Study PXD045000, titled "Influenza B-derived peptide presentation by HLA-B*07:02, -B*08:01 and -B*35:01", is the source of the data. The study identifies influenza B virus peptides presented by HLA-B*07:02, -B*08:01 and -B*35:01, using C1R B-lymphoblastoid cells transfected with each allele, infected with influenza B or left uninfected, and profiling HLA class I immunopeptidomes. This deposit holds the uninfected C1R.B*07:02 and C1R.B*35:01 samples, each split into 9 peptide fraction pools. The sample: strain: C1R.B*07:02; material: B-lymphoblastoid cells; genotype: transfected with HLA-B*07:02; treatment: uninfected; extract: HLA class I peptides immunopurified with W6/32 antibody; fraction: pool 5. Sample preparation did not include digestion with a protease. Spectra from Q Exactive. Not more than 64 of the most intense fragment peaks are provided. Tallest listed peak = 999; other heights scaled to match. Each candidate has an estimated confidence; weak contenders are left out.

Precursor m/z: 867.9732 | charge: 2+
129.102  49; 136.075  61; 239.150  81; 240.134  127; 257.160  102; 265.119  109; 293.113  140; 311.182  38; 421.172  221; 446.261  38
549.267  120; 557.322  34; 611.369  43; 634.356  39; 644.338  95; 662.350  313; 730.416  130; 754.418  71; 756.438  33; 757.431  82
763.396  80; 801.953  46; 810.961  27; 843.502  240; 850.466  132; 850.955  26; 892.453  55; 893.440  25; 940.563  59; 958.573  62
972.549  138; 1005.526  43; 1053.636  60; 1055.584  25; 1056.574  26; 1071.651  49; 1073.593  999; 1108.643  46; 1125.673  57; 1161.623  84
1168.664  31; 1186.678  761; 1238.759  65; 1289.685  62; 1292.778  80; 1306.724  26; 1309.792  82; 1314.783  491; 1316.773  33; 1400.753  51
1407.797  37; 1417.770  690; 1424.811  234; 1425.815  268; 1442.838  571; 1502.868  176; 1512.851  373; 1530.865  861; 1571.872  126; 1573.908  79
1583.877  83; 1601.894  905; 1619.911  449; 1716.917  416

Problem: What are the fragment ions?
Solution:
446.261 → y4+
730.416 → y6+ +RQ
843.502 → y7+ +L
972.549 → y8+ +E
1073.593 → y9+ +T
1186.678 → y10+ +I
1314.783 → y11+ +K
1442.838 → y12+ +Q
1571.872 → y13+ +E
293.113 → b2+ +YE
421.172 → b3+ +Q
549.267 → b4+ +K
662.350 → b5+ +I
763.396 → b6+ +T
1005.526 → b8+ +EL
1161.623 → b9+ +R
1289.685 → b10+ +Q
1417.770 → b11+ +K
1530.865 → b12+ +L
1601.894 → b13+ +A
1055.584 → y9-H2O+
1056.574 → y9-NH3+
1168.664 → y10-H2O+
1424.811 → y12-H2O+
1425.815 → y12-NH3+
644.338 → b5-H2O+
1400.753 → b11-NH3+
1512.851 → b12-H2O+
757.431 → b12-NH3++
1583.877 → b13-H2O+
265.119 → a2+
634.356 → a5+
1502.868 → a12+
1573.908 → a13+
257.160 → int. QK
136.075 → immonium Y

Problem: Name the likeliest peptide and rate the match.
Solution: YEQKITELRQKLAD, 0.99

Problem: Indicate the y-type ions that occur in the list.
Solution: y4, y6, y7, y8, y9, y10, y11, y12 and y13.

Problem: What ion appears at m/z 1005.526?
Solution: m/z 1005.526, ion b8+, the first 8 residues (YEQKITEL), charge 1+.

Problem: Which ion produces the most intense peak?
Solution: mz=1073.593; ion=y9+; description=the last 9 residues (TELRQKLAD), charge 1+

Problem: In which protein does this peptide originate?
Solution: TNFAIP3-interacting protein 1 (TNIP1, Q15025), residues 331 to 344.